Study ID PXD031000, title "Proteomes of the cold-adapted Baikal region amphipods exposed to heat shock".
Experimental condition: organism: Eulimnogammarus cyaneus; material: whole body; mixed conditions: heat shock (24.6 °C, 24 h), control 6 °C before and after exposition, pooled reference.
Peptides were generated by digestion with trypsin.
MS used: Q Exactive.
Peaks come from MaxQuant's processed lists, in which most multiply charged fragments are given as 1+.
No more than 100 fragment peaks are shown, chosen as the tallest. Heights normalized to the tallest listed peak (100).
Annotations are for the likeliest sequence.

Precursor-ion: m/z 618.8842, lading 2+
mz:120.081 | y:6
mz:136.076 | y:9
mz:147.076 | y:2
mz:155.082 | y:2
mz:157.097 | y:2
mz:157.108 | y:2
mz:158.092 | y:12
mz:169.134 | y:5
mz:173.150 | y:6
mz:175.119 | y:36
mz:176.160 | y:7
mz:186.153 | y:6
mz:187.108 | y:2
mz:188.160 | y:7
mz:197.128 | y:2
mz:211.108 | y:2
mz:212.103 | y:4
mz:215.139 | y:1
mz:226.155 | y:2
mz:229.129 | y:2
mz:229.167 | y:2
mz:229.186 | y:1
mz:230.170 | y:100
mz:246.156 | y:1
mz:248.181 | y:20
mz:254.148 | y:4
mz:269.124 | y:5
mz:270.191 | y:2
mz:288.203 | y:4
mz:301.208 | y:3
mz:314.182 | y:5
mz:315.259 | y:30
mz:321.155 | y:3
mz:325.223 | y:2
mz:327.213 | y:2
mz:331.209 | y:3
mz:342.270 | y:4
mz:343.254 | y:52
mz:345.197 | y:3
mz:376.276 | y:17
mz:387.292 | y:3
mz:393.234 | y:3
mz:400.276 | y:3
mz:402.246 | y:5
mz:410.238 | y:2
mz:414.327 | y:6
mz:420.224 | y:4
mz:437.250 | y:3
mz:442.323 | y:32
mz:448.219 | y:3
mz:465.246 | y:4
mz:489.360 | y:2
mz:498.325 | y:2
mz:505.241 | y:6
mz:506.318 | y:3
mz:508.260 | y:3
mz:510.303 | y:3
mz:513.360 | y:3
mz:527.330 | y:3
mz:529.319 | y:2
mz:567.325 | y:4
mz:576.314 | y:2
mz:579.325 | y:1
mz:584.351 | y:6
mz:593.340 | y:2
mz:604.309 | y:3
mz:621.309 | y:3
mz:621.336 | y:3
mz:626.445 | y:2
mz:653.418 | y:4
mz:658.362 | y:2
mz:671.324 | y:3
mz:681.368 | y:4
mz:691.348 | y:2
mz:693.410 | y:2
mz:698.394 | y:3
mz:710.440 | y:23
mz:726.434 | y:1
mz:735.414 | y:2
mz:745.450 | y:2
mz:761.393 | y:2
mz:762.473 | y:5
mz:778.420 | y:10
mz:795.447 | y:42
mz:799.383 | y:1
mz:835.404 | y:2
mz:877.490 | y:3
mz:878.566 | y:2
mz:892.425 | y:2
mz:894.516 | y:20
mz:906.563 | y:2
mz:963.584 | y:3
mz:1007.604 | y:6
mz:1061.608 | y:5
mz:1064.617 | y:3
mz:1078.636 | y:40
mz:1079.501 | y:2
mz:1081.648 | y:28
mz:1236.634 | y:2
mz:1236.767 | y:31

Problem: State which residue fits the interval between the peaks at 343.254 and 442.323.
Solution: Here the gap is 99.069, a match for valine (V) with its residue mass of 99.068.

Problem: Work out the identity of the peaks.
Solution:
175.119  y1
331.209  y3
527.330  y5
584.351  y6
698.394  y7
795.447  y8
894.516  y9
343.254  b1
442.323  b2
653.418  b4
710.440  b5
906.563  b7
963.584  b8
157.108  y1-H2O
158.092  y1-NH3
314.182  y3-NH3
510.303  y5-NH3
567.325  y6-NH3
681.368  y7-NH3
778.420  y8-NH3
877.490  y9-NH3
693.410  b5-NH3
315.259  a1
414.327  a2
878.566  a7
1236.767  prec
155.082  int(GP)
157.097  int(VG)
169.134  int(VP-CO)
197.128  int(VP)
212.103  int(PN)
254.148  int(GPV)
269.124  int(PNG)
465.246  int(PNGPV)
230.170  cleaved tag

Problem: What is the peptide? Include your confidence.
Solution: [TMT6plex]-IVPNGPVGVR - 99%

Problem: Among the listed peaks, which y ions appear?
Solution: y1, y3, y5, y6, y7, y8 and y9.

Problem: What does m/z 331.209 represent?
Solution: m/z 331.209 is identified as y3, representing the last 3 residues (GVR), charge 1+.

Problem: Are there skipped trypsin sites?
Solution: Count: 0.

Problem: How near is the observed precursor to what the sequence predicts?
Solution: Taking 618.8849 as the calculated m/z, the error equals -1.2 ppm.